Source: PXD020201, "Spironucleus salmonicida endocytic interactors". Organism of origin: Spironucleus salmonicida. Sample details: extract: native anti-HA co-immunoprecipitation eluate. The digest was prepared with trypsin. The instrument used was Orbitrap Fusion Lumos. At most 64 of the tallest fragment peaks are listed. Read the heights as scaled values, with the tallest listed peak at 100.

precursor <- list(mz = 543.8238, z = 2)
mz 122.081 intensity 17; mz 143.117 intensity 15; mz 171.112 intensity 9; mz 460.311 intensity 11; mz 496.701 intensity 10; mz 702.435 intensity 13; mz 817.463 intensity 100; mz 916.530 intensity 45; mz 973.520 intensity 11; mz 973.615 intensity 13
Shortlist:
#1 GLVDEISLLK | 90%
PTMs: none; Elemental formula: C49H87N11O16; Theoretical neutral mass: 1085.6332 Da; Error: -0.2 ppm; Share of listed intensity explained: 79%; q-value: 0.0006; Taxon: Spironucleus salmonicida; Neutral mass: 1085.633 Da; Order taken from the database: G1-L2, E5-I6, S7-K10
Peak identities: 817.463 [y7+]; 916.530 [y8+]; 143.117 [a2+]; 702.435 [y6+]; 460.311 [y4+]; 171.112 [b2+]